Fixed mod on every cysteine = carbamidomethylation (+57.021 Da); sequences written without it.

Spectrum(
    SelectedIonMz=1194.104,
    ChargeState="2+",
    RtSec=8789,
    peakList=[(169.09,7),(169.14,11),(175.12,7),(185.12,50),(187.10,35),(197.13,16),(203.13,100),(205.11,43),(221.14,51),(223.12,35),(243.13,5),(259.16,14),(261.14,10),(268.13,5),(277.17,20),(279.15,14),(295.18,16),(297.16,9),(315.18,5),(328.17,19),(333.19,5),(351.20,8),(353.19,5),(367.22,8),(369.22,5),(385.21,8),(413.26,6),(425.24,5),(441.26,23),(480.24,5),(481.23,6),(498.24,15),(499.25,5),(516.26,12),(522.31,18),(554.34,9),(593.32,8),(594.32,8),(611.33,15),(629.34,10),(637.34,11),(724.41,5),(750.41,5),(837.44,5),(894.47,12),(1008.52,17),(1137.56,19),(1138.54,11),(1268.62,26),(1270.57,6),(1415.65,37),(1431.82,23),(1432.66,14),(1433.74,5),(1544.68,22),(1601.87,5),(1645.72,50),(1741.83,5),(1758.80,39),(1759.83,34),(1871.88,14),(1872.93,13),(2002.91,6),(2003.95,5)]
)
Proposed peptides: {"STPVMIITEFMENGSLDSFLR": 0.99}
Chemical formula: C105H167N25O34S2
Calculated monoisotopic mass: 2386.1549 Da
Intensity explained: 31%
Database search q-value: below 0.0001
Neutral mass: 2386.193 Da
Order not fixed by the main ion series: S1-V4, M5-I6, S18-L20
Ion assignments: y1 = 175.12 | b3-H2O = 268.13 | PVM internal = 328.17 | b4 = 385.21 | b5-H2O = 498.24 | y4 = 522.31 | PVMII internal = 554.34 | b6-H2O = 611.33 | b6 = 629.34 | y5 = 637.34 | b7-H2O = 724.41 | y6 = 750.41 | y7 = 837.44 | y8 = 894.47 | y9 = 1008.52 | y10 = 1137.56 | y11 = 1268.62 | y12 = 1415.65 | y13 = 1544.68 | y14 = 1645.72 | y15-NH3 = 1741.83

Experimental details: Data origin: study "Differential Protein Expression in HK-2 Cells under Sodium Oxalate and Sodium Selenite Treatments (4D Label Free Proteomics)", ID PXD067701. Taxonomy: Homo sapiens. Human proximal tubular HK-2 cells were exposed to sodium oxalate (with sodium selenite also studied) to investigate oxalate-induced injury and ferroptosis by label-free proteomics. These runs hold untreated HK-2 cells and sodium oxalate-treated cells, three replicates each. Conditions of this sample: strain: HK-2; material: cells. Proteins were cut into peptides with trypsin. Instrument: Q Exactive (fragmentation by HCD).